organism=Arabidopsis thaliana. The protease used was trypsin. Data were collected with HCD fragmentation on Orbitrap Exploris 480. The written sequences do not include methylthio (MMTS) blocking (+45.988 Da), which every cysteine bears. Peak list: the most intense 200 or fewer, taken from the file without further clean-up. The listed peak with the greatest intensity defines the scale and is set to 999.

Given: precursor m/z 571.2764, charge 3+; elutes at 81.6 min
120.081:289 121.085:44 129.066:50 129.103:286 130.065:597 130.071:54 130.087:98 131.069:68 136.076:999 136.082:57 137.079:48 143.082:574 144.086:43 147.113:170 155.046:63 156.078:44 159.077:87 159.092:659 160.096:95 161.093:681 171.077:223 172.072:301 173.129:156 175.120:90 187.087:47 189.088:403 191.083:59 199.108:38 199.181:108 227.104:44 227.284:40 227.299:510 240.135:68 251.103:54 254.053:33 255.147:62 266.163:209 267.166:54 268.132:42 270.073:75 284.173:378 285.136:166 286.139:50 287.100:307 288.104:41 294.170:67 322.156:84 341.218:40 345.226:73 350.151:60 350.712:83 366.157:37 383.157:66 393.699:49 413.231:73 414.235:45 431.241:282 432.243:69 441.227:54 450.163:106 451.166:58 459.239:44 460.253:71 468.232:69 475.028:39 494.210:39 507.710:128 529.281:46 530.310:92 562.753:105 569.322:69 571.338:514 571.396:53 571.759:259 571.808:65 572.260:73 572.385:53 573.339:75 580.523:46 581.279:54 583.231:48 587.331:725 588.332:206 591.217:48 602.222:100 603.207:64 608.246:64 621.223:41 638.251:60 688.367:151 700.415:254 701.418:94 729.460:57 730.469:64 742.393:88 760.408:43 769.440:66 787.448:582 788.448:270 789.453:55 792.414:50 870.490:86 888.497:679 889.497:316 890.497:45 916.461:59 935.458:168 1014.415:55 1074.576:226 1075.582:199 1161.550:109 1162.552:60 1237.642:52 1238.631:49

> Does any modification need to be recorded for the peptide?
No reportable modification.

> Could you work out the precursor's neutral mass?
The expression (m/z − 1.00728) × 3 evaluates to 1710.807 Da.

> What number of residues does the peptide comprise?
15 amino acid residues.

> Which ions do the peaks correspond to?
120.081 [imm(F)]; 121.085 [imm(F) 13C]; 129.103 [y1-H2O]; 130.087 [y1-NH3]; 136.076 [imm(Y)]; 137.079 [imm(Y) 13C]; 147.113 [y1]; 159.092 [imm(W)]; 160.096 [imm(W) 13C]; 161.093 [a2]; 171.077 [b2-H2O]; 172.072 [internal NG]; 189.088 [b2]; 266.163 [y2-H2O]; 267.166 [y2-H2O 13C]; 284.173 [y2]; 285.136 [internal FH]; 286.139 [internal FH 13C]; 287.100 [internal NGD]; 288.104 [internal NGD 13C]; 294.170 [y5(2+)]; 322.156 [internal YW-CO]; 350.151 [internal YW]; 350.712 [y6(2+)]; 413.231 [y3-H2O]; 431.241 [y3]; 432.243 [y3 13C]; 441.227 [internal GVFH]; 450.163 [internal NGDY]; 451.166 [internal NGDY 13C]; 529.281 [y9-NH3(2+)]; 530.310 [y4]; 587.331 [y5]; 588.332 [y5 13C]; 621.223 [b6-NH3]; 700.415 [y6]; 701.418 [y6 13C]; 769.440 [y7-H2O]; 787.448 [y7]; 788.448 [y7 13C]; 789.453 [y7 13C2]; 870.490 [y8-H2O]; 888.497 [y8]; 889.497 [y8 13C]; 890.497 [y8 13C2]; 1074.576 [y9]; 1075.582 [y9 13C]; 1237.642 [y10]

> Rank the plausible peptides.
{"STNGDYWTSLGVFHK": "99%"}

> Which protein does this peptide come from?
Protein NBR1 homolog (NBR1, Q9SB64), residues 273 to 287 (shared; other genes: 2).

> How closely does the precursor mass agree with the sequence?
Referenced to the computed m/z of 571.2740, the error is +4.2 ppm.

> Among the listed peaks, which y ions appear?
y1, y2, y3, y4, y5, y6, y7, y8, y9 and y10.